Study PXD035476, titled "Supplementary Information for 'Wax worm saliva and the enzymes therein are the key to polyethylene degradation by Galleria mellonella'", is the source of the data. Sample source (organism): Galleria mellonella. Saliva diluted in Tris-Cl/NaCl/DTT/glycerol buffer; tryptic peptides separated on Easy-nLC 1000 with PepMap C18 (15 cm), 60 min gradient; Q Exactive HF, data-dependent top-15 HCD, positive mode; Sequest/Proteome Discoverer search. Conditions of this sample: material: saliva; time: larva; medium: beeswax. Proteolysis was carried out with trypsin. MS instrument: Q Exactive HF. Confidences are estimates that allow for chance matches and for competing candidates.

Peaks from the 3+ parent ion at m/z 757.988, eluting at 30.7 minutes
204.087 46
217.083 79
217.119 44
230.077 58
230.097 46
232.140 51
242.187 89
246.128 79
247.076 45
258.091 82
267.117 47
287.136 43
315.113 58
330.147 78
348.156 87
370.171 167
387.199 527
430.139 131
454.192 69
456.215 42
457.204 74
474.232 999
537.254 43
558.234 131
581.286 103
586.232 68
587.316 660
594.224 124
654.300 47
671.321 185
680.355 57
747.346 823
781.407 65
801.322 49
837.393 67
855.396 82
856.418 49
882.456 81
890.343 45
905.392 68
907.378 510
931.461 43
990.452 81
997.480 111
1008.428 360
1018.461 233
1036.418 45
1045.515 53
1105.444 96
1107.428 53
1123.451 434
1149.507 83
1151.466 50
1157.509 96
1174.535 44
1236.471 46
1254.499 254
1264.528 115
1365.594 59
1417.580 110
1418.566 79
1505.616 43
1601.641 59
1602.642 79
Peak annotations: internal DT at 217.083 | internal PC[Carbamidomethyl]-CO at 230.097 | b2 at 242.187 | internal MD at 247.076 | internal PC[Carbamidomethyl] at 258.091 | internal GPC[Carbamidomethyl] at 315.113 | internal PSY-H2O at 330.147 | internal PSY at 348.156 | y3-NH3 at 370.171 | y3 at 387.199 | internal DGPC[Carbamidomethyl] at 430.139 | y7^2+ at 454.192 | y4-NH3 at 457.204 | y4 at 474.232 | y5 at 587.316 | internal PSYMD at 594.224 | b6 at 671.321 | y6 at 747.346 | y13^2+ at 801.322 | b8-H2O at 837.393 | y7-NH3 at 890.343 | y7 at 907.378 | y8 at 1008.428 | b9 at 1018.461 | y9-H2O at 1105.444 | y9 at 1123.451 | b10 at 1149.507 | y10 at 1254.499 | b11 at 1264.528 | b12 at 1365.594 | y13 at 1601.641 | y13 M+1 at 1602.642
Matches:
1. LKDGPC[Carbamidomethyl]PSYMDTC[Carbamidomethyl]C[Carbamidomethyl]LSPDR (prob. 99%)
Mods: carbamidomethylation on C6, carbamidomethylation on C13 and carbamidomethylation on C14
Matched intensity: 77%
Bond coverage: 10 of 18
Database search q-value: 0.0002
Observed mass: 2270.942 Da
Order taken from the database: L1-K2, D3-C6, P7-Y9, P17-R19